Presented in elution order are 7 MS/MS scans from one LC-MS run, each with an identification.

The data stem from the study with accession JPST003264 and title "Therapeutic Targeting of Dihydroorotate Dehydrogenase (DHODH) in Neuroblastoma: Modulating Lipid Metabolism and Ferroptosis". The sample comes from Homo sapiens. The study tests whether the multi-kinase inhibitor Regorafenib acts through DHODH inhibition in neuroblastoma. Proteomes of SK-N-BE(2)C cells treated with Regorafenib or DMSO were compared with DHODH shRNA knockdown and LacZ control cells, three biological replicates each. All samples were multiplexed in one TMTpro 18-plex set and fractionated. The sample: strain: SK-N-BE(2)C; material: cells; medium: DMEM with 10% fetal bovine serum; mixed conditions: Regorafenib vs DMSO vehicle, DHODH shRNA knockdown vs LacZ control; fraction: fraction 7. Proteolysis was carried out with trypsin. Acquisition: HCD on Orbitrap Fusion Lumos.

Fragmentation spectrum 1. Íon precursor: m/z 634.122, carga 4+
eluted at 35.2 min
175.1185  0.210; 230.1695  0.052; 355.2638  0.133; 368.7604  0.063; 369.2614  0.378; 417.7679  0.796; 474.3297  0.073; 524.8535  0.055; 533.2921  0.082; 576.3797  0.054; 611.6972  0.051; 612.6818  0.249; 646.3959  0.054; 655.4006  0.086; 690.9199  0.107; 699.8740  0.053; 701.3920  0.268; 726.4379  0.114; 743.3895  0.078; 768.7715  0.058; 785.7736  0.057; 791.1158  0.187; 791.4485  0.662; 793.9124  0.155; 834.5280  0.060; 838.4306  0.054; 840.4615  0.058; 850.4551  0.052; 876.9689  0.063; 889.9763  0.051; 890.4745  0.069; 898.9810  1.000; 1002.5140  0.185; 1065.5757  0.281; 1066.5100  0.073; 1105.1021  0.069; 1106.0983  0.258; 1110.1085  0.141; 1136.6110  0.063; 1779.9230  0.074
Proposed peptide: (tmtpro)-K(tmtpro)PLTSSSAAPQRPISTQR 0.99
Calculated mass: 2532.4633 Da
Bond coverage: 10 of 17
Taxon: Homo sapiens
Fragment ions: [(175.1185, "y1"), (369.2614, "b1++"), (474.3297, "b3++"), (524.8535, "b4++"), (533.2921, "y9-NH3++"), (611.6972, "b12+++"), (646.3959, "b7-H2O++"), (655.4006, "b7++"), (690.9199, "b8++"), (699.8740, "y13++"), (701.3920, "y6"), (726.4379, "b9++"), (743.3895, "y14++"), (793.9124, "y15++"), (840.4615, "y7-NH3"), (850.4551, "y16++"), (889.9763, "y17-H2O++"), (890.4745, "y17-NH3++"), (898.9810, "y17++"), (1065.5757, "y9-NH3"), (1136.6110, "y10-NH3"), (1779.9230, "y17-NH3")]

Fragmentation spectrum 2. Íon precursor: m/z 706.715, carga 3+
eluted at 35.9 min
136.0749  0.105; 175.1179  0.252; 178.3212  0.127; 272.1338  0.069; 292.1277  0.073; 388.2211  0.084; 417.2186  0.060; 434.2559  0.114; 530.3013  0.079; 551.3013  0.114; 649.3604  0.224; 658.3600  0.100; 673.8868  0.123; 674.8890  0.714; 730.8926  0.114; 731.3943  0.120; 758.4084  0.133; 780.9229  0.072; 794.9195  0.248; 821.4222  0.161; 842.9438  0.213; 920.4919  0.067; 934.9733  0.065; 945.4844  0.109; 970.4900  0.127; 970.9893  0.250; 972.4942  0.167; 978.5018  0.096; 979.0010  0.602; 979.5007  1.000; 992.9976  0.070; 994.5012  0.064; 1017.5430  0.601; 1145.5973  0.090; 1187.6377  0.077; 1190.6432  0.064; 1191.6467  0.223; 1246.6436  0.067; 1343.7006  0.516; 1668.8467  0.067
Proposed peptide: (tmtpro)-EGQRPTQPVYQIQNR 0.99
Calculated mass: 2117.1302 Da
Bond coverage: 11 of 14
Taxon: Homo sapiens
Fragment ions: [(136.0749, "Y immonium"), (175.1179, "y1"), (272.1338, "y2-NH3"), (292.1277, "internal YQ"), (388.2211, "b4++"), (417.2186, "y3"), (434.2559, "b1"), (530.3013, "y4"), (551.3013, "b7++"), (649.3604, "b9++"), (658.3600, "y5"), (730.8926, "b10++"), (731.3943, "b10++ isotope"), (758.4084, "b4-NH3"), (794.9195, "b11++"), (821.4222, "y6"), (842.9438, "y14++"), (920.4919, "y7"), (1017.5430, "y8"), (1145.5973, "y9"), (1246.6436, "y10"), (1343.7006, "y11")]

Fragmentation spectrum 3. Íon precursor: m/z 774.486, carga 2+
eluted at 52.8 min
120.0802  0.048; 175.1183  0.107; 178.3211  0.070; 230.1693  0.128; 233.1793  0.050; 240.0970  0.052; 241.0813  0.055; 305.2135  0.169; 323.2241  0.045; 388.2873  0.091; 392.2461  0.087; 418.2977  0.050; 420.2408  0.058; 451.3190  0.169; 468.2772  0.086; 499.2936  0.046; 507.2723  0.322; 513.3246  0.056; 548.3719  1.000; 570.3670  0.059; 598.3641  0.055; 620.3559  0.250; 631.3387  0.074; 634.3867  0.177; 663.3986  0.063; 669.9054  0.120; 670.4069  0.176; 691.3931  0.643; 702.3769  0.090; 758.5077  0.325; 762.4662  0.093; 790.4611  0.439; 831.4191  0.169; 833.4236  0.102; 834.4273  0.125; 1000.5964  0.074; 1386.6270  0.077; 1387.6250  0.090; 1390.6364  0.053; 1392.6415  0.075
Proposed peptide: (tmtpro)-SDIAVPIPK(tmtpro) 0.99
Calculated mass: 1546.9580 Da
Bond coverage: 7 of 8
Taxon: Homo sapiens
Fragment ions: [(305.2135, "whole tag"), (392.2461, "b1"), (451.3190, "y1"), (507.2723, "b2"), (548.3719, "y2"), (620.3559, "b3"), (663.3986, "a4"), (691.3931, "b4"), (758.5077, "y4"), (762.4662, "a5"), (790.4611, "b5"), (1000.5964, "b7")]

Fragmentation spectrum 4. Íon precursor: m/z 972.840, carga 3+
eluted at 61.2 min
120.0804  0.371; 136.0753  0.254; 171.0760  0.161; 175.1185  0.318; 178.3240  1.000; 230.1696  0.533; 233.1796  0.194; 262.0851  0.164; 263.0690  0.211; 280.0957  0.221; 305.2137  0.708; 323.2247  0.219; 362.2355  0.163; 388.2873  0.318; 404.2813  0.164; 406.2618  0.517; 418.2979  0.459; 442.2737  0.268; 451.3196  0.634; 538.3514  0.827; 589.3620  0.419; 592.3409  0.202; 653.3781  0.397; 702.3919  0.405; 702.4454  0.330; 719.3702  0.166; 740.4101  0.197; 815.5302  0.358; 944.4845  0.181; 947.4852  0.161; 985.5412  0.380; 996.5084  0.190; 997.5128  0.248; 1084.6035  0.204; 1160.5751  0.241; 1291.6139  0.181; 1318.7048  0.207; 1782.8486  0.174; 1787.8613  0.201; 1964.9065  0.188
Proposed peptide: (tmtpro)-VGQILHPEEC(cam)MYAVGQGALGVEVR 0.90
Calculated mass: 2915.4958 Da
Bond coverage: 9 of 23
Taxon: Homo sapiens
Fragment ions: [(136.0753, "Y immonium"), (175.1185, "y1"), (305.2137, "whole tag"), (404.2813, "b1"), (589.3620, "b3"), (702.4454, "b4"), (815.5302, "b5"), (985.5412, "y10"), (1084.6035, "y11"), (1318.7048, "y13"), (1964.9065, "y18")]

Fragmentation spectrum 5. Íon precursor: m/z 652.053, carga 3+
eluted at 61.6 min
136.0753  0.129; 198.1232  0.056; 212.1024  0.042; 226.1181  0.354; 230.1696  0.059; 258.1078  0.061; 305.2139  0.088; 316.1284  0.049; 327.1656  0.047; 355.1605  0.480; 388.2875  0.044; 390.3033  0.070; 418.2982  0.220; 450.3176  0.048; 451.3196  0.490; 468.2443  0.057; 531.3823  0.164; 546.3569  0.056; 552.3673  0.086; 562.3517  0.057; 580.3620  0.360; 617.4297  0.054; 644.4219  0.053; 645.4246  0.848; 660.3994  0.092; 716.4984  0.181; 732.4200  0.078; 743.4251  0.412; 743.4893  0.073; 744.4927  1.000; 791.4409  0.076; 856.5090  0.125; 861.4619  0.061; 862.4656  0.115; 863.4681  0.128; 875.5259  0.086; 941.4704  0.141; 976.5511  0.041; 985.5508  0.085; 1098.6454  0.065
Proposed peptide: (tmtpro)-ILNVPQELYEK(tmtpro) 0.99
Calculated mass: 1953.1432 Da
Bond coverage: 9 of 10
Taxon: Homo sapiens
Fragment ions: [(136.0753, "Y immonium"), (198.1232, "internal PQ-CO"), (226.1181, "internal PQ"), (258.1078, "internal QE"), (305.2139, "whole tag"), (355.1605, "internal PQE"), (390.3033, "a1"), (418.2982, "b1"), (451.3196, "y1"), (468.2443, "internal PQEL"), (531.3823, "b2"), (562.3517, "y2-H2O"), (580.3620, "y2"), (617.4297, "a3"), (645.4246, "b3"), (716.4984, "a4"), (743.4251, "y3"), (744.4927, "b4"), (856.5090, "y4"), (985.5508, "y5"), (1098.6454, "b7")]

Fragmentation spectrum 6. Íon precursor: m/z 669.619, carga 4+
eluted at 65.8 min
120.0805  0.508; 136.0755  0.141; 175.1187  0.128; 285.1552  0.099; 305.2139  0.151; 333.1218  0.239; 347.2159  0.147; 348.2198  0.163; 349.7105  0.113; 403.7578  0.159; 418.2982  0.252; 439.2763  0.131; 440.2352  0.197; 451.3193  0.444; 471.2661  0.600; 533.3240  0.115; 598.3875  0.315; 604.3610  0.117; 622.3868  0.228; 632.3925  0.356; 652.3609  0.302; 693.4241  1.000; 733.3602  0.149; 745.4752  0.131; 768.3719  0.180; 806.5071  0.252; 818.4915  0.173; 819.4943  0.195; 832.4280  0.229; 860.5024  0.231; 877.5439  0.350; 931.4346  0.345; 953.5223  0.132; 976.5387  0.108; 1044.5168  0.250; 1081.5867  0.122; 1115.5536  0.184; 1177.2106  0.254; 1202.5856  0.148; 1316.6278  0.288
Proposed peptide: (tmtpro)-FGLALAVAGGVVNSALYNVDAGHR 0.99
Calculated mass: 2674.4516 Da
Bond coverage: 12 of 23
Taxon: Homo sapiens
Fragment ions: [(120.0805, "F immonium"), (136.0755, "Y immonium"), (175.1187, "y1"), (285.1552, "internal VAGG"), (305.2139, "whole tag"), (440.2352, "y4"), (622.3868, "b3"), (693.4241, "b4"), (768.3719, "y7"), (806.5071, "b5"), (877.5439, "b6"), (931.4346, "y8"), (1044.5168, "y9"), (1115.5536, "y10"), (1202.5856, "y11"), (1316.6278, "y12")]

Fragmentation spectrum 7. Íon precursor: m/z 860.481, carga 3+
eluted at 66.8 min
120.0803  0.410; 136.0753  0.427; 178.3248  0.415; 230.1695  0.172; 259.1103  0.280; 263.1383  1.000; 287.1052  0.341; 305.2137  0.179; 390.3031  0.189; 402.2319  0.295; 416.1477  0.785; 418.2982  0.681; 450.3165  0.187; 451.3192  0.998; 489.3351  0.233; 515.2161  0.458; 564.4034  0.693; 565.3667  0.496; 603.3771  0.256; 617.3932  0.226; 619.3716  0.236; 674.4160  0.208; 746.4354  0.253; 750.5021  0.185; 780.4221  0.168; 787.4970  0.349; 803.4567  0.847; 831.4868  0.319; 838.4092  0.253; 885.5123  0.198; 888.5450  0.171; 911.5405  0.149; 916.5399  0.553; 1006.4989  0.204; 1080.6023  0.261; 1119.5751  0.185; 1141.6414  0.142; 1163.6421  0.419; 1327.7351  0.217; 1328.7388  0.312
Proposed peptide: (tmtpro)-ALNALC(cam)DGLIDELNQALK(tmtpro) 0.90
Calculated mass: 2578.4286 Da
Bond coverage: 7 of 17
Taxon: Homo sapiens
Fragment ions: [(305.2137, "whole tag"), (451.3192, "y1"), (489.3351, "b2"), (564.4034, "y2"), (603.3771, "b3"), (674.4160, "b4"), (787.4970, "b5"), (1119.5751, "b8"), (1327.7351, "b10-H2O"), (1328.7388, "b10-H2O isotope")]